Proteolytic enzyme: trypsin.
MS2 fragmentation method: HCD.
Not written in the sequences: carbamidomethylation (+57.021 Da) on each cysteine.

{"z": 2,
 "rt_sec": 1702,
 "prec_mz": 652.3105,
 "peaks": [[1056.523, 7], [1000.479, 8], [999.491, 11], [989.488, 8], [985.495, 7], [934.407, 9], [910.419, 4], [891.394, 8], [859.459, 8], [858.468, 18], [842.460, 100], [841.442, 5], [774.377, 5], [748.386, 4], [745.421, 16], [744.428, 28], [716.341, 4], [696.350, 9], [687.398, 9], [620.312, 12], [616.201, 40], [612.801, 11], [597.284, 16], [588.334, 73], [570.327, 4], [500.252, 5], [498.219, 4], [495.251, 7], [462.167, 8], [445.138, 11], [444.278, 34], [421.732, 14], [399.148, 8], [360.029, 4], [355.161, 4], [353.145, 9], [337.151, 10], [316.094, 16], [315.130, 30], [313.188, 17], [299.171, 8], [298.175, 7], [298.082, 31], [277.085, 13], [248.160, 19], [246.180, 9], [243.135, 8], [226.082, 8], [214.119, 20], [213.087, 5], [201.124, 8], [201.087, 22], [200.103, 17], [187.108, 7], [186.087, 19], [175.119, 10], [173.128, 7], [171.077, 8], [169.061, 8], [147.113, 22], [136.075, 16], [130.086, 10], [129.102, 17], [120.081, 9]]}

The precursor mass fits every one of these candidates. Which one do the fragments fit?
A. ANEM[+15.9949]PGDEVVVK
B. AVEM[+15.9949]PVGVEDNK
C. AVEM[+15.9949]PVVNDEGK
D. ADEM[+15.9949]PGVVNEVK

A (ANEM[+15.9949]PGDEVVVK).

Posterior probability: 0.99
Matched peaks: 129.102 is y1-H2O, 130.086 is y1-NH3, 147.113 is y1, 169.061 is b2-NH3, 186.087 is b2, 246.180 is y2, 315.130 is b3, 399.148 is internal PGDE, 421.732 is y8 2+, 445.138 is b4-NH3, 462.167 is b4, 495.251 is y9 2+, 498.219 is internal PGDEV, 597.284 is internal PGDEVV, 620.312 is precursor-CH4SO 2+, 842.460 is y8, 989.488 is y9